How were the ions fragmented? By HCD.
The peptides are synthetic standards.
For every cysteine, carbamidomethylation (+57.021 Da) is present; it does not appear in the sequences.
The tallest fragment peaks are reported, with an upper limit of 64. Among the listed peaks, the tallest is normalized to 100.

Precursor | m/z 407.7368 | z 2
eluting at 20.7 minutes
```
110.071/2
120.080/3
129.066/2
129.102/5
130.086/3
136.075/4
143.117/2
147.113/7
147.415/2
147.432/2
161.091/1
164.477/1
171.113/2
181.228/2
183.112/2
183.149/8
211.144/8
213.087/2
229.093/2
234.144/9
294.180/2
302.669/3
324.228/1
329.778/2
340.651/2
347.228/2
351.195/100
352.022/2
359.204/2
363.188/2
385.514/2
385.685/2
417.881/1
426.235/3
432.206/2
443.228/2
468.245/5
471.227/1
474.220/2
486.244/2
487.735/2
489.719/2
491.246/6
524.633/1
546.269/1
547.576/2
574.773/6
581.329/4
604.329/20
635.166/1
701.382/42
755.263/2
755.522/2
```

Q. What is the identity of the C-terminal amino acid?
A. That is lysine (K).

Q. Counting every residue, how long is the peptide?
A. 7 residues in total.

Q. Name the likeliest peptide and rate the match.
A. LPLQESK
Conf.: confident, 99%
Other candidates: -

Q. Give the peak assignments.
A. 147.113 = y1; 234.144 = y2; 363.188 = y3; 491.246 = y4; 604.329 = y5; 302.669 = y5^2+; 701.382 = y6; 351.195 = y6^2+; 211.144 = b2; 324.228 = b3; 581.329 = b5; 129.102 = y1-H2O; 130.086 = y1-NH3; 474.220 = y4-NH3; 183.149 = a2; 468.245 = internal-PLQE